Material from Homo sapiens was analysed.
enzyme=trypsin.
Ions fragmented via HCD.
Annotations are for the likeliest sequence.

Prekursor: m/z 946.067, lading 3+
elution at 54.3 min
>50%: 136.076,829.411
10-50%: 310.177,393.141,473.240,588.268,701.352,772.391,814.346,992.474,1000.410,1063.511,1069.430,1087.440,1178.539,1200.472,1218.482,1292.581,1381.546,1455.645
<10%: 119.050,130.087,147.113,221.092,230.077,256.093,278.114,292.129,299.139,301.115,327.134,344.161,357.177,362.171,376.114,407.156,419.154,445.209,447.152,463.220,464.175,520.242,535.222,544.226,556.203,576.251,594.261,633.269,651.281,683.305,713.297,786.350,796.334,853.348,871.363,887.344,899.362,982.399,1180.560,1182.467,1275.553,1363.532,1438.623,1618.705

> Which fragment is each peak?
mz,ion
147.113,y_1
310.177,y_2
473.240,y_3
588.268,y_4
701.352,y_5
772.391,y_6
829.411,y_7
992.474,y_8
1063.511,y_9
1178.539,y_10
1292.581,y_11
1455.645,y_12
1618.705,y_13
362.171,b_3
463.220,b_4
594.261,b_5
651.281,b_6
814.346,b_7
871.363,b_8
1000.410,b_9
1087.440,b_10
1218.482,b_11
1381.546,b_12
130.087,y_1-17
1275.553,y_11-17
1438.623,y_12-17
344.161,b_3-18
445.209,b_4-18
576.251,b_5-18
633.269,b_6-18
796.334,b_7-18
853.348,b_8-18
982.399,b_9-18
1069.430,b_10-18
1200.472,b_11-18
1363.532,b_12-18
786.350,a_7
221.092,int GY
230.077,int ND
278.114,int YN
292.129,int AYG
299.139,int YY-28
301.115,int NDA
327.134,int YY
357.177,int GALD
393.141,int YND
407.156,int GYGE
464.175,int YNDA
556.203,int YYND
713.297,int PYTMGY
136.076,imm. Y

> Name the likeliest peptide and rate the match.
TPYTMGYGESMYYNDAYGALDYYK
Match probability: 98%

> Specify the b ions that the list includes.
b3, b4, b5, b6, b7, b8, b9, b10, b11 and b12.

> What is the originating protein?
RNA-binding protein 4B (RBM4B, Q9BQ04), residues 199 to 222.

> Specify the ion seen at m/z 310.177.
The identity of the m/z 310.177 peak is y_2: the last 2 residues (YK), charge 1+.